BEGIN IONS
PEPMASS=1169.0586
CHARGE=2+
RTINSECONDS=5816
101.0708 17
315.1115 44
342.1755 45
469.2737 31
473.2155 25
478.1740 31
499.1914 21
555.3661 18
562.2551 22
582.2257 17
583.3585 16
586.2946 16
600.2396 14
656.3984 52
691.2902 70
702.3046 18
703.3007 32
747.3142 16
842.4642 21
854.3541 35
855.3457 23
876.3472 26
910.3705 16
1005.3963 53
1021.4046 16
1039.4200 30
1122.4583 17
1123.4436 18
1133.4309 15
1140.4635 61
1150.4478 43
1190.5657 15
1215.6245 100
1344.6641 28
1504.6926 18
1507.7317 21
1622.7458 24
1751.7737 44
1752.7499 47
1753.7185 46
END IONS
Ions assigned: 101.0708 -> immonium Q, 342.1755 -> b(3), 473.2155 -> b(4), 586.2946 -> b(5), 656.3984 -> y(6), 842.4642 -> y(8), 1122.4583 -> b(9), 1215.6245 -> y(11), 1344.6641 -> y(12), 1507.7317 -> y(13), 1622.7458 -> y(14), 1751.7737 -> y(15)
Plausible peptides: {"VNQMIEDYEPFEGEPLLDAK": "probable, 90%"}
Theoretical neutral mass: 2336.0882 Da; Bond coverage: 9 of 19; Observed mass: 2336.103 Da; Stretches of unproven order: V1-Q3, P10-E12, G13-E14, P15-K20

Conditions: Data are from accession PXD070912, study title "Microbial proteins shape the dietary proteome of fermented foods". The sample: material: tempeh; extract: SDS lysate, S-Trap tryptic peptides. enzyme=trypsin. Fragment spectra were generated by HCD and measured on Orbitrap Exploris 480.